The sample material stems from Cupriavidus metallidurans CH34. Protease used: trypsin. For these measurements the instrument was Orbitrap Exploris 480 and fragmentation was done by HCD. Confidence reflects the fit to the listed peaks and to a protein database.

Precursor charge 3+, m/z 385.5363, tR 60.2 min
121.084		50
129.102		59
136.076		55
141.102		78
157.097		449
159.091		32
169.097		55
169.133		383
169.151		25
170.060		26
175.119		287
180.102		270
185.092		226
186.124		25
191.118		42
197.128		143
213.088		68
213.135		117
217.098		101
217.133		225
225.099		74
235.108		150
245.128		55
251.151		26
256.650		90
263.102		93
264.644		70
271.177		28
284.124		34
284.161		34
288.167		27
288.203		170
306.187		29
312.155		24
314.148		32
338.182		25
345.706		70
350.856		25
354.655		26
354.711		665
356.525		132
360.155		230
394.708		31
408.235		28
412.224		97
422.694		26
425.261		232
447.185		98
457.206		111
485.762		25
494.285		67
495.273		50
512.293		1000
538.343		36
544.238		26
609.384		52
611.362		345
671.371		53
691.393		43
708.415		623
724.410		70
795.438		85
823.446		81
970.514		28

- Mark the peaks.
  m/z 175.12: y1
m/z 288.20: y2
m/z 425.26: y3
m/z 213.14: y3++
m/z 512.29: y4
m/z 256.65: y4++
m/z 611.36: y5
m/z 306.19: y5++
m/z 708.42: y6
m/z 354.71: y6++
m/z 823.45: y7
m/z 412.22: y7++
m/z 970.51: y8
m/z 485.76: y8++
m/z 356.53: y9+++
m/z 185.09: b2
m/z 447.19: b4
m/z 544.24: b5
m/z 271.18: y2-NH3
m/z 408.24: y3-NH3
m/z 494.29: y4-H2O
m/z 691.39: y6-NH3
m/z 345.71: y6-H2O++
m/z 314.15: b3-H2O
m/z 157.10: a2
m/z 169.13: PV-CO internal
m/z 197.13: PV internal
m/z 213.09: DP internal
m/z 217.13: PF-CO internal
m/z 225.10: SH internal
m/z 235.11: FD-CO internal
m/z 245.13: PF internal
m/z 251.15: HL internal
m/z 263.10: FD internal
m/z 284.16: PVS internal
m/z 312.16: DPV internal
m/z 338.18: SHL internal
m/z 360.16: PFD internal
m/z 457.21: PFDP internal

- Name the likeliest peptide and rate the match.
  SPFDPVSHLR (confidence 99%)